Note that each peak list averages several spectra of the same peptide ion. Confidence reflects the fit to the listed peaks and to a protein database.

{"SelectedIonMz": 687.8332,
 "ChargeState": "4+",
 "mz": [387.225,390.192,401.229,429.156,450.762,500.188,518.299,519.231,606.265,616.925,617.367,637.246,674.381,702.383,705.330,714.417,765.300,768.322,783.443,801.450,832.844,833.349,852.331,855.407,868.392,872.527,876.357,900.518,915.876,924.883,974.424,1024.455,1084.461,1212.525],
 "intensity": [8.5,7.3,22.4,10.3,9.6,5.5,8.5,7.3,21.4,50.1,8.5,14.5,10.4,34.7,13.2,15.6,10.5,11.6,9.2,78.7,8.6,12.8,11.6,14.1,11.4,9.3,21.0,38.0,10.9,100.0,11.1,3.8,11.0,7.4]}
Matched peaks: {"y3+": 390.19, "b8++": 401.23, "internal PSED": 429.16, "b9++": 450.76, "internal PSEDA": 500.19, "internal PLHGL": 518.30, "y4+": 519.23, "y5+": 606.27, "y16+++": 616.93, "internal PLHGLV": 617.37, "internal PSEDAH": 637.25, "a7+": 674.38, "b7+": 702.38, "y6+": 705.33, "y13++": 768.32, "b8-H2O+": 783.44, "b8+": 801.45, "y14++": 832.84, "y14++ isotope": 833.35, "y23+++": 855.41, "y7+": 868.39, "a9+": 872.53, "y15++": 876.36, "b9+": 900.52, "y16-H2O++": 915.88, "y16++": 924.88, "y17++": 974.42, "y9+": 1084.46, "y10+": 1212.53}
Putative peptide: SPPLHGLVVPSEDAHQSEYVSEQDK
Confidence: 0.99
Elemental formula: C119H182N32O43
Calculated mass: 2747.3039 Da
Order not fixed by the main ion series: S1-P2, P3-L7, D13-H15, S17-E18, Q23-K25

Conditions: Sample origin: Zea mays. The method of fragmentation was CID.